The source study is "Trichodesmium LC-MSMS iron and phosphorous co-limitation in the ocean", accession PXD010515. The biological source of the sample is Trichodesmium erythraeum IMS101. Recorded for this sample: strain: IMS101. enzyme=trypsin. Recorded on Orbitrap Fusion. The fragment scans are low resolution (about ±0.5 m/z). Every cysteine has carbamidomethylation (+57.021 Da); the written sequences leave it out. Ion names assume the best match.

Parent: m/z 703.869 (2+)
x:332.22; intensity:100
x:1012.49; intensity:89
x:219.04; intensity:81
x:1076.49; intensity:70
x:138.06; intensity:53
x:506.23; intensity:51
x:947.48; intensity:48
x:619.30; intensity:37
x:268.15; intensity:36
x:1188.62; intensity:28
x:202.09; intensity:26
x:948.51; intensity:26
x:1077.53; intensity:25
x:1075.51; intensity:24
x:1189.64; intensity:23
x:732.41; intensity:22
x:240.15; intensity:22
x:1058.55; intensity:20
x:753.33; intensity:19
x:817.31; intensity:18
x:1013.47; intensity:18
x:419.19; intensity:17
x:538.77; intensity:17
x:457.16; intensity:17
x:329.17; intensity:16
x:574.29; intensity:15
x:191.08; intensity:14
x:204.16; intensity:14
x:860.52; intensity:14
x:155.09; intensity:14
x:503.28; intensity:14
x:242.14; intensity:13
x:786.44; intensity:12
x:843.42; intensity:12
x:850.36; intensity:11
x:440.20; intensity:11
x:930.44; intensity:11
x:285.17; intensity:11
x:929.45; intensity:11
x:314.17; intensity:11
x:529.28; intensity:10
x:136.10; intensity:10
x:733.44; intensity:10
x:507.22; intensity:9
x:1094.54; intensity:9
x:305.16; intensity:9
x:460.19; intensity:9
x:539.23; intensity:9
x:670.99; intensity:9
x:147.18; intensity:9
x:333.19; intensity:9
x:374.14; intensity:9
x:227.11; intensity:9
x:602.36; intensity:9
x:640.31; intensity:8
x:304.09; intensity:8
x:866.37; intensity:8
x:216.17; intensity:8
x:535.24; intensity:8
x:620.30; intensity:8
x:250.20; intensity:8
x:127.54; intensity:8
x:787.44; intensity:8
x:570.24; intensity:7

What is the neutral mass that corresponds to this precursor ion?
The expression (m/z − 1.00728) × 2 evaluates to 1405.723 Da.

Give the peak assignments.
147.18	y1
204.16	y2
305.16	y3
419.19	y4
506.23	y5
619.30	y6
732.41	y7
860.52	y8
947.48	y9
1075.51	y10
1188.62	y11
219.04	b2
332.22	b3
460.19	b4
843.42	y8-NH3
929.45	y9-H2O
930.44	y9-NH3
1058.55	y10-NH3
314.17	b3-H2O
191.08	a2
304.09	a3
529.28	b5-H2O or y10-H2O²⁺
507.22	y5 isotope
620.30	y6 isotope
733.44	y7 isotope
948.51	y9 isotope
1189.64	y11 isotope

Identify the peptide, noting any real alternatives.
  AM(+15.99)LQSQLLSNTGK | firm

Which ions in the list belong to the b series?
b2, b3 and b4.

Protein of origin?
Coproporphyrinogen III oxidase (Tery_2218, Q112X7), residues 109 to 121.

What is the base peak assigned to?
The peak at m/z 332.22 is b3: the first 3 residues (AML), charge 1+.

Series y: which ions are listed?
y1, y2, y3, y4, y5, y6, y7, y8, y9, y10 and y11.